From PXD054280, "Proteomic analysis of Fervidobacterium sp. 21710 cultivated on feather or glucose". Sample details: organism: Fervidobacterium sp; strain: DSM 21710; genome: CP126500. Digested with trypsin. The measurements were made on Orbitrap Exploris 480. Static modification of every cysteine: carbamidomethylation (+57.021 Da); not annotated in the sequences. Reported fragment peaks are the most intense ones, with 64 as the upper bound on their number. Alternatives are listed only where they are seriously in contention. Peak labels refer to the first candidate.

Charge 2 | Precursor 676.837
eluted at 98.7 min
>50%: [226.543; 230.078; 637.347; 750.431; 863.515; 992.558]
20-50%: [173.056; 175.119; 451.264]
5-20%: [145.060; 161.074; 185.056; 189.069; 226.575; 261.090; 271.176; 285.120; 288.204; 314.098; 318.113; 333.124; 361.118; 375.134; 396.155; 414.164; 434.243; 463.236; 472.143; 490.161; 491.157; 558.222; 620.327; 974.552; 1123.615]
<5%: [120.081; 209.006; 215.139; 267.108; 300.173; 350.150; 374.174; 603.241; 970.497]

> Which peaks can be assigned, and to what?
a2 (145.060) | int(GM-CO) (161.074) | b2 (173.056) | y1 (175.119) | int(GM) (189.069) | b3 (230.078) | int(ME) (261.090) | y2-NH3 (271.176) | y2 (288.204) | int(IW) (300.173) | int(GME) (318.113) | a4 (333.124) | int(WY) (350.150) | b4 (361.118) | int(MEI) (374.174) | int(GGME) (375.134) | y3-NH3 (434.243) | y3 (451.264) | int(IWY) (463.236) | b5 (490.161) | b6 (603.241) | y4 (637.347) | y5 (750.431) | y6 (863.515) | y7-H2O (974.552) | y7 (992.558)

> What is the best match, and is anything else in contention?
DGGMEIIWYLR [secure, 99%]

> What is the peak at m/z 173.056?
The ion b2 accounts for m/z 173.056: the first 2 residues (DG), charge 1+.

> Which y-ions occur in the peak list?
y1, y2, y3, y4, y5, y6 and y7.